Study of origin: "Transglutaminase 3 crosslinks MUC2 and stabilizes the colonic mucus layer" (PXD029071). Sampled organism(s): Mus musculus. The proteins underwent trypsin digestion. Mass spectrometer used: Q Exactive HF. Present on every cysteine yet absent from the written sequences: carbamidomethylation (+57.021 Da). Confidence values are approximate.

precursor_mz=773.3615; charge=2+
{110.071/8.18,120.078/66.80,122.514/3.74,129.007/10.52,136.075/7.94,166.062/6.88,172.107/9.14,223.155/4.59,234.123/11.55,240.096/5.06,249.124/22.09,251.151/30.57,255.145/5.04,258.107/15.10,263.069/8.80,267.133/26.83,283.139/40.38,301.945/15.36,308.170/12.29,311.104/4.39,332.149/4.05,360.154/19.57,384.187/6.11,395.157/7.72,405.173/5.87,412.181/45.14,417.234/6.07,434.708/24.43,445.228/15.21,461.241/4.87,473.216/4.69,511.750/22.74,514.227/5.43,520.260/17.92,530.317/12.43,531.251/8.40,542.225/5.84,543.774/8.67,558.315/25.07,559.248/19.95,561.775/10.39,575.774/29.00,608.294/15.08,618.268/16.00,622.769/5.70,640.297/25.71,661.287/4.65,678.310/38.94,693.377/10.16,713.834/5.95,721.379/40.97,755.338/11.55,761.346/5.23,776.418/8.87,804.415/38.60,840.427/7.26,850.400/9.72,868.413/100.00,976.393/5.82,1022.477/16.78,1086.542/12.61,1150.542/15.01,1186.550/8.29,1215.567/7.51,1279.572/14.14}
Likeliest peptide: LHGHLYM(ox)PGQEFT
Est. probability: 99%
Formula: C70H100N18O20S
Precursor mass error: +0.2 ppm
Share of listed intensity explained: 75%
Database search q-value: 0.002
Protein: Mucin-2 (Muc2, Q80Z19)
Protein positions: 353-365
Peptide ends: one end was not made by the enzyme
What each peak is:
267.133 y2
678.310 y6
251.151 b2
308.170 b3
445.228 b4
558.315 b5
721.379 b6
868.413 b7
434.708 b7++
1022.477 b9
511.750 b9++
1150.542 b10
575.774 b10++
1279.572 b11
640.297 b11++
713.834 b12++
249.124 y2-H2O
661.287 y6-NH3
761.346 y7-CH4SO
804.415 b7-CH4SO
850.400 b7-H2O
1086.542 b10-CH4SO
223.155 a2
417.234 a4
530.317 a5
693.377 a6
240.096 int QE-H2O
258.107 int QE
283.139 int PGQ
311.104 int YM(ox)
405.173 int QEF
412.181 int PGQE
559.248 int PGQEF
110.071 imm(H)
120.078 imm(F)
136.075 imm(Y)